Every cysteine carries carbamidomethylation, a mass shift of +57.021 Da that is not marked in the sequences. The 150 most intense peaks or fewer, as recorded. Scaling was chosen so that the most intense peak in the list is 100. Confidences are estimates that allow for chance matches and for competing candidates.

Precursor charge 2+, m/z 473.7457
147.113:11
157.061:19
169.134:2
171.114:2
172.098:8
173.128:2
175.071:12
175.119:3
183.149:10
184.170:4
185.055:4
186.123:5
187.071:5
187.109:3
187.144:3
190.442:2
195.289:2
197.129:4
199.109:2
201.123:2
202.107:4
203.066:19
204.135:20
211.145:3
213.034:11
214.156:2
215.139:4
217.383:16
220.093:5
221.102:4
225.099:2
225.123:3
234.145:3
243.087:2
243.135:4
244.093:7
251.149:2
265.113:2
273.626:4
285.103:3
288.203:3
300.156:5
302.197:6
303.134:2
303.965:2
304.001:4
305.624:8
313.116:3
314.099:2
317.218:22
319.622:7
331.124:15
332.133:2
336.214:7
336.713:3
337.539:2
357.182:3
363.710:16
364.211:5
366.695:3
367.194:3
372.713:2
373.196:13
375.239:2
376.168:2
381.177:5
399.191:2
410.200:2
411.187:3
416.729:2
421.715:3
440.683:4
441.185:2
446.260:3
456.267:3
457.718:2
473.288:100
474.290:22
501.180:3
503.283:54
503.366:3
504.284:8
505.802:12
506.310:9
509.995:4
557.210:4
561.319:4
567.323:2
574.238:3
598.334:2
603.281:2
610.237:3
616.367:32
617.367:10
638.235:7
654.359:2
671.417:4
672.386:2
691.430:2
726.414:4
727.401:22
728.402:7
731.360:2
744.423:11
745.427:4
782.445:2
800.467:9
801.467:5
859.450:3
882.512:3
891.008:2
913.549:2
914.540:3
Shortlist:
- SDQLGELGK, 99%
Mods: none | Chemical formula: C39H67N11O16 | Precursor mass error: +0.1 ppm | Intensity explained: 43% | From protein: ATPase inhibitor B, mitochondrial (atp5if1b, Q1LYB6) | Neutral mass: 945.477 Da | Specificity: one end was not made by the enzyme | Stretches of unproven order: none
Peaks accounted for:
- 147.113: y1
- 171.114: LG internal
- 175.071: a2
- 185.055: b2-H2O
- 186.123: y2-H2O
- 187.071: GE internal
- 187.109: y2-NH3
- 203.066: b2
- 204.135: y2
- 215.139: EL-CO internal
- 225.123: EL-H2O internal
- 243.135: EL internal
- 244.093: DQ internal
- 300.156: LGE internal
- 303.134: a3
- 313.116: b3-H2O
- 314.099: b3-NH3
- 317.218: y3
- 331.124: b3
- 363.710: y7-H2O++
- 364.211: y7-H2O++ M+1
- 372.713: y7++
- 421.715: y8-NH3++
- 446.260: y4
- 503.283: y5
- 504.284: y5 M+1
- 616.367: y6
- 617.367: y6 M+1
- 726.414: y7-H2O
- 727.401: y7-NH3
- 728.402: y7-NH3 M+1
- 744.423: y7
- 745.427: y7 M+1
- 859.450: y8

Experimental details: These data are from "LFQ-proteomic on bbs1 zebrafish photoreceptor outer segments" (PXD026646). The material is from Danio rerio. The enzyme used for digestion was trypsin. These are HCD spectra acquired on Q Exactive HF.